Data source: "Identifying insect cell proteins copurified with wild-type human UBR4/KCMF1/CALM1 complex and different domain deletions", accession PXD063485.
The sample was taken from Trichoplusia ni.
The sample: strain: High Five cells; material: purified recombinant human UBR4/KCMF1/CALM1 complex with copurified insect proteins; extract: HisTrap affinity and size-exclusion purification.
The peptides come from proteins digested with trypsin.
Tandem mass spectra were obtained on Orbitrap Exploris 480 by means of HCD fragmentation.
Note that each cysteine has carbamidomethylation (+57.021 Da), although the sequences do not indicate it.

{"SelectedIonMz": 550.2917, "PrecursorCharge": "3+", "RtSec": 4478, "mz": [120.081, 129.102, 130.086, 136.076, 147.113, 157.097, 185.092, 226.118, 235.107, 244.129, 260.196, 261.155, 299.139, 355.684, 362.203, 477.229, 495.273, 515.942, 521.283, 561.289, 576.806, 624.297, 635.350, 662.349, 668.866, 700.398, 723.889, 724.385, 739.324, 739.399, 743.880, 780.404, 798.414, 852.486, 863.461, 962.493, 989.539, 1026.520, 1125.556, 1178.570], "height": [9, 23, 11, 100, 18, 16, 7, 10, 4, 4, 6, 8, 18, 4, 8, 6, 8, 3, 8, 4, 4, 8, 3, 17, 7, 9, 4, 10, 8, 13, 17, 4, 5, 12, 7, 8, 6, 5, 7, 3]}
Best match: SPQALYHLSQTYLK
Certainty: 90%
Other candidates: none
Elemental formula: C76H117N19O22
Error: -5.3 ppm
Share of listed intensity explained: 61%
Backbone bonds with an ion: 9 of 13
From protein: E3 SUMO-protein ligase RanBP2-like (LOC113492734, A0A7E5VD10)
Neutral mass: 1647.853 Da
Residues the ladder does not order: A4-L5, S9-Y12
Marked peaks:
- Imm-Y, 136.08
- y1-H2O, 129.10
- y1, 147.11
- a2, 157.10
- y6, 739.40
- y7, 852.49
- y1-NH3, 130.09
- int(PQ), 226.12
- y12-NH3^2+, 724.39
- y13^3+, 521.28
- y8^2+, 495.27
- y11^2+, 668.87
- b2, 185.09
- y8, 989.54
- y2, 260.20
- y12-H2O^2+, 723.89
- y9^2+, 576.81